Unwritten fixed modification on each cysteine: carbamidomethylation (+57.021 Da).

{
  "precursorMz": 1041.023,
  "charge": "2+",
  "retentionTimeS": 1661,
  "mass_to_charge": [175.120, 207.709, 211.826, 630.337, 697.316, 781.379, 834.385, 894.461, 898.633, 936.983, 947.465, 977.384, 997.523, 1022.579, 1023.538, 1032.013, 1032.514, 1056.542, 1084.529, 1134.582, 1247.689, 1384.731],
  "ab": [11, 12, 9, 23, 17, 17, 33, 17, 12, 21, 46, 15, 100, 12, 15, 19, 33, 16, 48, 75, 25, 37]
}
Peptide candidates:
1. HASGGSTVHIHPQAAPVVCR - 0.90
Chemical formula: C88H141N31O26S
Intensity explained: 80%
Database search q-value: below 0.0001
Protein: E3 ubiquitin-protein ligase HUWE1 (HUWE1, Q7Z6Z7)
Residues: 3315-3334
Order not shown by the fragments: H1-A2, S3-V8, P12-A15, P16-C19
Assigned peaks: y1 175.120, y5 630.337, b8 697.316, b9 834.385, y18²⁺ 936.983, b10 947.465, y9 997.523, parent-H2O²⁺ 1032.013, parent-NH3²⁺ 1032.514, b11 1084.529, y10 1134.582, y11 1247.689, y12 1384.731

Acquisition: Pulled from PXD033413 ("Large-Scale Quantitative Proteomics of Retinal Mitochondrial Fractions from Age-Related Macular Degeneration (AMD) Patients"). Sample species: Homo sapiens. Sample details: material: retinal pigment epithelium, organelle-enriched fraction; clinical group: early AMD (Minnesota Grading System stage 2). Protease for the digest: trypsin. Mass spectrometer used: Orbitrap Fusion Lumos.